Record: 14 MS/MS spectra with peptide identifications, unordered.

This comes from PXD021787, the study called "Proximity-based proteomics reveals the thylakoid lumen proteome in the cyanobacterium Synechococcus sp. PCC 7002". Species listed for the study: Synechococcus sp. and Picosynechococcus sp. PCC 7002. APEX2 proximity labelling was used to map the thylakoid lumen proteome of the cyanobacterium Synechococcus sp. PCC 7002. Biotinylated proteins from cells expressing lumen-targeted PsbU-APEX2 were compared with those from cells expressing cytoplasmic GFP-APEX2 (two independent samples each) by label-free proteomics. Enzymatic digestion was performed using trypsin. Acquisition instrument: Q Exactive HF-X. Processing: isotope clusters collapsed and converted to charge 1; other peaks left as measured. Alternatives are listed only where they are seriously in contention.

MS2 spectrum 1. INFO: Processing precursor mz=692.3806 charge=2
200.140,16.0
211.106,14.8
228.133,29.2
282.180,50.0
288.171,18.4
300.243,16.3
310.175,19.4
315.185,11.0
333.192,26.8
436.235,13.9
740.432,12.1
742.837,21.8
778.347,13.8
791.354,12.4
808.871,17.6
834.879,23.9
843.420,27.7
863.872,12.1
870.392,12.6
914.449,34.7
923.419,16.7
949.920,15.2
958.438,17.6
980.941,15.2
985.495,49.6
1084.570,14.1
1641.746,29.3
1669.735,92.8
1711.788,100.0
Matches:
* VSLVAAFSEGIYK 90%
Precursor error: +1.5 ppm
Bond coverage: 5 of 12
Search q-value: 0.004
Measured neutral mass: 1382.747 Da
Order not fixed by the main ion series: V1-L3, F7-I11, Y12-K13
Ions assigned: y2 310.175, y7 843.420, y8 914.449, y9 985.495, y10 1084.570, b3-H2O 282.180

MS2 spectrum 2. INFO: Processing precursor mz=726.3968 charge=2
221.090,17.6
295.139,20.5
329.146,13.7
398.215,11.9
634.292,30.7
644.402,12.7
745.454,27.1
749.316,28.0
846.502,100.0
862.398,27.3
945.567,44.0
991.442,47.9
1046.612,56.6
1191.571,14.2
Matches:
* YGGQTVTTGSILVR 90%
Precursor error: +0.7 ppm
Bond coverage: 6 of 13
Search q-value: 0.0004
Measured neutral mass: 1450.779 Da
Order not fixed by the main ion series: Y1-G2, G3-Q4, G9-R14
Ions assigned: y6 644.402, y7 745.454, y8 846.502, y9 945.567, y10 1046.612, b2 221.090

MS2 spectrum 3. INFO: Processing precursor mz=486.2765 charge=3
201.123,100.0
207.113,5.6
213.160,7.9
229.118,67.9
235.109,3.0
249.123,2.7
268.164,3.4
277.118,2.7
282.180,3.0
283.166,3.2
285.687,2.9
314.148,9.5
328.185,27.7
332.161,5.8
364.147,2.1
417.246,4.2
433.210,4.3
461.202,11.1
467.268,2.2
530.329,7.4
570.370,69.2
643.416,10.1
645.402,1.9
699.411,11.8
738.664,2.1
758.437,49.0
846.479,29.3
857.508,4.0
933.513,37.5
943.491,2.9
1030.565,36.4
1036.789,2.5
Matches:
* DLVVPSFEPAVKR 99%
Precursor error: -0.6 ppm
Bond coverage: 7 of 12
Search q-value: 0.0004
Measured neutral mass: 1455.808 Da
Order not fixed by the main ion series: D1-L2, P9-R13
Ions assigned: y5 570.370, y5^2 285.687, y6 699.411, y7 846.479, y8 933.513, y9 1030.565, b2 229.118, b3 328.185, a2 201.123, int SF-CO 207.113, int LV 213.160, int SF 235.109, int FE-CO 249.123, int PAV 268.164, int FE 277.118, int PSF-H2O 314.148, int PSF 332.161, int SFE 364.147, int PSFE 461.202

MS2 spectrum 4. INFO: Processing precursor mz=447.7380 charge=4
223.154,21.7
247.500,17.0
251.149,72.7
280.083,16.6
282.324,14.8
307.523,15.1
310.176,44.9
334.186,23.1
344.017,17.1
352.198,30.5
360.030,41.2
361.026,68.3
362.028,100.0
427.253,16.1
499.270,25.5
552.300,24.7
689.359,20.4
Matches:
* IHTFIATSDIHLEYK 90%
Precursor error: -1.4 ppm
Bond coverage: 6 of 14
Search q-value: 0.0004
Measured neutral mass: 1786.923 Da
Order not fixed by the main ion series: I1-H2, I5-I10, L12-E13, Y14-K15
Ions assigned: y2 310.176, y4 552.300, y5 689.359, b2 251.149, b3 352.198, b4 499.270, b3-H2O 334.186, a2 223.154

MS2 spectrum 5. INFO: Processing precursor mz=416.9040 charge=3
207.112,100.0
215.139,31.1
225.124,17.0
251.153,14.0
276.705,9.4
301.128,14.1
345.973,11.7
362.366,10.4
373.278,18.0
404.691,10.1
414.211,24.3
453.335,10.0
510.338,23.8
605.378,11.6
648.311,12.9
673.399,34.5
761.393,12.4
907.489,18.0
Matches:
* ELVSFYHLLK 90%
Precursor error: -1.0 ppm
Bond coverage: 4 of 9
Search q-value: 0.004
Measured neutral mass: 1247.690 Da
Order not fixed by the main ion series: E1-V3, S4-F5, L8-K10
Ions assigned: y3 373.278, y4 510.338, y5 673.399, y7 907.489, b2-H2O 225.124, a2 215.139, int YHL 414.211

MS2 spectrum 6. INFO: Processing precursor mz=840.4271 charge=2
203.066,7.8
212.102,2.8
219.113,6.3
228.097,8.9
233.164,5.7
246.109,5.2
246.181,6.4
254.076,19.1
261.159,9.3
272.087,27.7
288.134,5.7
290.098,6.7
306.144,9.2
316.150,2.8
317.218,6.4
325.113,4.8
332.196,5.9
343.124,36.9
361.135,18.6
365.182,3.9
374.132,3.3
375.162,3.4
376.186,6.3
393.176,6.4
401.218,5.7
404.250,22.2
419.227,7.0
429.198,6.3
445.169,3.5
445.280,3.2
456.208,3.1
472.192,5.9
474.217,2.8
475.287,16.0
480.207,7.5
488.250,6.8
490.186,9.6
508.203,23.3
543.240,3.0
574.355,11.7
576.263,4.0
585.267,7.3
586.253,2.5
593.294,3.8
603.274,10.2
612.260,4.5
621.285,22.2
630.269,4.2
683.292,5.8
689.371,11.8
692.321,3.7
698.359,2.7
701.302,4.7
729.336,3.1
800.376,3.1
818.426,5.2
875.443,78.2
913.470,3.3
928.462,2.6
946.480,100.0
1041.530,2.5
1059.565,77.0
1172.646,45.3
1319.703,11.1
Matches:
* DSSAFLIAGEDVASAVK 99%
Precursor error: -1.0 ppm
Bond coverage: 13 of 16
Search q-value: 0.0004
Measured neutral mass: 1678.840 Da
Order not fixed by the main ion series: D1-S2, E10-D11, V16-K17
Ions assigned: y2 246.181, y3 317.218, y4 404.250, y5 475.287, y6 574.355, y8 818.426, y9 875.443, y10 946.480, y11 1059.565, y12 1172.646, y13 1319.703, b2 203.066, b3 290.098, b4 361.135, b5 508.203, b6 621.285, y10-H2O 928.462, b3-H2O 272.087, b4-H2O 343.124, b5-H2O 490.186, b6-H2O 603.274, a5 480.207, a6 593.294, int AF 219.113, int SSA-H2O 228.097, int FL-CO 233.164, int SSA 246.109, int FL 261.159, int SAF-H2O 288.134, int SAF 306.144, int AFL 332.196, int SSAF 393.176, int SAFL 419.227, int AFLI 445.280

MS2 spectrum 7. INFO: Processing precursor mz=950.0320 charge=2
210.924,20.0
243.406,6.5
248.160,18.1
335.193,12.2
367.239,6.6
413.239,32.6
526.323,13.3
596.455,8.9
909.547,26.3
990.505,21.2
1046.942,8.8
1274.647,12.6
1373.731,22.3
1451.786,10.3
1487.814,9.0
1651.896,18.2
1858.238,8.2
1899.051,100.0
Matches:
* VAELIVQRPGETGTLSTK 90%
Precursor error: +1.1 ppm
Bond coverage: 7 of 17
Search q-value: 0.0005
Measured neutral mass: 1898.049 Da
Order not fixed by the main ion series: V1-L4, Q7-R8, P9-T14, T17-K18
Ions assigned: y2 248.160, y3 335.193, y10 990.505, y12 1274.647, y13 1373.731, b4 413.239, b5 526.323, b8 909.547, b14 1451.786, b16 1651.896, precursor 1899.051

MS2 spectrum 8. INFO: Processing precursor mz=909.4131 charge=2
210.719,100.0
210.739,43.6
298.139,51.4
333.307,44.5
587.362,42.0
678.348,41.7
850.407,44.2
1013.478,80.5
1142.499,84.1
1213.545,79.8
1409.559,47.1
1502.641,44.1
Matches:
* DSISTTAEYGDYVSGPR 90%
Precursor error: +0.1 ppm
Bond coverage: 5 of 16
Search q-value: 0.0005
Measured neutral mass: 1816.812 Da
Order not fixed by the main ion series: D1-T6, G10-D11, Y12-R17
Ions assigned: y6 678.348, y8 850.407, y9 1013.478, y10 1142.499, y11 1213.545, b3-H2O 298.139

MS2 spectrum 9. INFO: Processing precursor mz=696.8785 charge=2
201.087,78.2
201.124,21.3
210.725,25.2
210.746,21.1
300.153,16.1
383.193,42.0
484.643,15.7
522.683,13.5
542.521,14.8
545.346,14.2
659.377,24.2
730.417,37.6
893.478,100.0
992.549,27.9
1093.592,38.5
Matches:
* AEVTVYANGTVIR 99%
Precursor error: +1.1 ppm
Bond coverage: 7 of 12
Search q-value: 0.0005
Measured neutral mass: 1391.742 Da
Order not fixed by the main ion series: A1-E2, G9-R13
Ions assigned: y5 545.346, y6 659.377, y7 730.417, y8 893.478, y9 992.549, y10 1093.592, b2 201.087, b3 300.153, b4-H2O 383.193, int VT 201.124

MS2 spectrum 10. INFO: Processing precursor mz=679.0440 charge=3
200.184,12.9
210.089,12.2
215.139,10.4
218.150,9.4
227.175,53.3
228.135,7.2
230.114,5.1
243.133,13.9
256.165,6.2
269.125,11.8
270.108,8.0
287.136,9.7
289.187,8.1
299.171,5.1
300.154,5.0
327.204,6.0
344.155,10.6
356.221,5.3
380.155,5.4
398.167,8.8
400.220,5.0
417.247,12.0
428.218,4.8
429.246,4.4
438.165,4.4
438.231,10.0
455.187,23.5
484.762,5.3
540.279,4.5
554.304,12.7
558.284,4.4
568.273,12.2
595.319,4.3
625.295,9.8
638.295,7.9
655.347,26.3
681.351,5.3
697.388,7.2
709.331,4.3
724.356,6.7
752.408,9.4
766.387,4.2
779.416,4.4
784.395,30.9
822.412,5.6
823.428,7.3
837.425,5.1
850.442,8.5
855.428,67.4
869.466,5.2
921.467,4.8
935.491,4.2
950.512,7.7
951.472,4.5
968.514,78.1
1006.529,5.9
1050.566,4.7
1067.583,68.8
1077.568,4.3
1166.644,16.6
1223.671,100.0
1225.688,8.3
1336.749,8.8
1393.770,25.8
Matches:
* LLEGTQGIGVVLAETHQAAK 99%
Precursor error: -0.4 ppm
Bond coverage: 15 of 19
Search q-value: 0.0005
Measured neutral mass: 2034.110 Da
Order not fixed by the main ion series: G4-Q6, A19-K20
Ions assigned: y2 218.150, y3 289.187, y4 417.247, y5 554.304, y6 655.347, y7 784.395, y8 855.428, y8^2 428.218, y9 968.514, y9^2 484.762, y10 1067.583, y11 1166.644, y12 1223.671, y13 1336.749, y14 1393.770, y14^2 697.388, b2 227.175, b3 356.221, b9 869.466, y4-NH3 400.220, y7-H2O 766.387, y8-H2O 837.425, y15-H2O^2 752.408, b7-H2O 681.351, b11-NH3 1050.566, int LE-CO 215.139, int GIG 228.135, int TQ 230.114, int LE 243.133, int GVV 256.165, int GTQ-H2O 269.125, int GTQ 287.136, int QGI 299.171, int LEG 300.154, int GIGV 327.204, int GTQG 344.155

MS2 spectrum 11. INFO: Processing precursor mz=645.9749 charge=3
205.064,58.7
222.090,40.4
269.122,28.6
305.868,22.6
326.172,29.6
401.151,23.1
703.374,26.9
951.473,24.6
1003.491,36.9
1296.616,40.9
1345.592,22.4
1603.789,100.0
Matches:
* GM(+15.99)QPPIDETFTAEAEKR 90%
Precursor error: -0.8 ppm
Bond coverage: 5 of 16
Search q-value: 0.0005
Measured neutral mass: 1934.903 Da
Order not fixed by the main ion series: G1-M2, P4-I6, D7-T9, F10-T11, A12-R17
Ions assigned: y6 703.374, y8 951.473, y11 1296.616, y14 1603.789, b2 205.064, b3-CH4SO 269.122, int PID 326.172

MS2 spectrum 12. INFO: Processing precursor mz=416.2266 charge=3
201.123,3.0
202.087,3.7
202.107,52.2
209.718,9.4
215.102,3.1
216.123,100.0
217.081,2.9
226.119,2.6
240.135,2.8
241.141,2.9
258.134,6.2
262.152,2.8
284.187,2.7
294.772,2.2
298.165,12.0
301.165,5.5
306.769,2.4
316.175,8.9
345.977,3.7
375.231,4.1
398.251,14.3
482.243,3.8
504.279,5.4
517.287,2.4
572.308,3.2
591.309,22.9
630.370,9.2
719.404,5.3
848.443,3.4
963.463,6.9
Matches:
* IAVDEKSELSR 99%
Precursor error: +1.2 ppm
Bond coverage: 7 of 10
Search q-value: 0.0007
Measured neutral mass: 1245.658 Da
Order not fixed by the main ion series: I1-V3, S10-R11
Ions assigned: y2 262.152, y3 375.231, y4 504.279, y5 591.309, y6 719.404, y7 848.443, y8 963.463, y8^2 482.243

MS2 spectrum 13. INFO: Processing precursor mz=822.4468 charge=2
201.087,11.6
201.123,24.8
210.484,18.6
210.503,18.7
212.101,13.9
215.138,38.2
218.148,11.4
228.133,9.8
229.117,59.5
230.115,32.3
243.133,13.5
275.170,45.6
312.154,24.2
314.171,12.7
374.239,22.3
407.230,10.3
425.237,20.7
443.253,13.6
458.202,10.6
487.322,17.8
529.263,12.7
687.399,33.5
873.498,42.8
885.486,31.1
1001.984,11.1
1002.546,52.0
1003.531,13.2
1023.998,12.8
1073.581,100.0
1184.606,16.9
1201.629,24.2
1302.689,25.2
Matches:
* IDLTQAESVAELVGAK 99%
Precursor error: +0.8 ppm
Bond coverage: 11 of 15
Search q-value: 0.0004
Measured neutral mass: 1642.879 Da
Order not fixed by the main ion series: I1-D2, S8-V9, A10-E11, A15-K16
Ions assigned: y2 218.148, y3 275.170, y4 374.239, y5 487.322, y7 687.399, y9 873.498, y10 1002.546, y11 1073.581, y12 1201.629, y13 1302.689, b2 229.117, b4 443.253, y12-NH3 1184.606, b4-H2O 425.237, a2 201.123, int AE 201.087, int TQ-H2O 212.101, int LT 215.138, int VGA 228.133, int TQ 230.115, int EL 243.133, int AEL 314.171

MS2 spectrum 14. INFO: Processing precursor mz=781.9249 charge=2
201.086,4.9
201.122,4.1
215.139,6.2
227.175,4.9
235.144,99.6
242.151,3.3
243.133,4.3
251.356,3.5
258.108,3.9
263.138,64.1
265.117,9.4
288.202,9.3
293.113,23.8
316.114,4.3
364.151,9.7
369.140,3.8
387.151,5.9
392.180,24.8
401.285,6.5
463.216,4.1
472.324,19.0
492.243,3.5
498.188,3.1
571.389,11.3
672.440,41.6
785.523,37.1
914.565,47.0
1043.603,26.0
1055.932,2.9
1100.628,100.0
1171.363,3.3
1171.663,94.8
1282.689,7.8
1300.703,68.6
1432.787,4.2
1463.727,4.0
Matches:
* VYEAGEEITVALLR 99%
Precursor error: +0.0 ppm
Bond coverage: 11 of 13
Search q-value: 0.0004
Measured neutral mass: 1561.835 Da
Order not fixed by the main ion series: V1-Y2, L13-R14
Ions assigned: y2 288.202, y3 401.285, y4 472.324, y5 571.389, y6 672.440, y7 785.523, y8 914.565, y9 1043.603, y10 1100.628, y11 1171.663, y12 1300.703, b2 263.138, b3 392.180, b4 463.216, y12-H2O 1282.689, a2 235.144, int EA 201.086, int TV 201.122, int IT 215.139, int LL 227.175, int EI 243.133, int EAG 258.108, int YE-CO 265.117, int YE 293.113, int GEE 316.114, int YEA 364.151, int EAGE 387.151